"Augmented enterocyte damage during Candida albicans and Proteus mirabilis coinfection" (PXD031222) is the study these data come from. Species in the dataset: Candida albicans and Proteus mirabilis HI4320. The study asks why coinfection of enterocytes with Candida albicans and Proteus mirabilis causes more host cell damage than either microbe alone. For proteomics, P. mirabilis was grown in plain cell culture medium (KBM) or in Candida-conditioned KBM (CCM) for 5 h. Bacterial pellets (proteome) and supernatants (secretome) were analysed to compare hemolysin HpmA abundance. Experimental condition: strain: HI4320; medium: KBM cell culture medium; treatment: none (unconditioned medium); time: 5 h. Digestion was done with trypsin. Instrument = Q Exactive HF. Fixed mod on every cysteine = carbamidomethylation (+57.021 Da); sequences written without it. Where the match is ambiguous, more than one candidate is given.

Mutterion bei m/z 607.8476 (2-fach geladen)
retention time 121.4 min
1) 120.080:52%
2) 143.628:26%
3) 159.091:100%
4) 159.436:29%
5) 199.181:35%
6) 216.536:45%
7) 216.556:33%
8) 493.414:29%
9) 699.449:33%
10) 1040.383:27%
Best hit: SLWEQGIILR (low)
Precursor neutral mass: 1213.681 Da
Fragment annotation: {"y6": 699.449, "imm(W)": 159.091}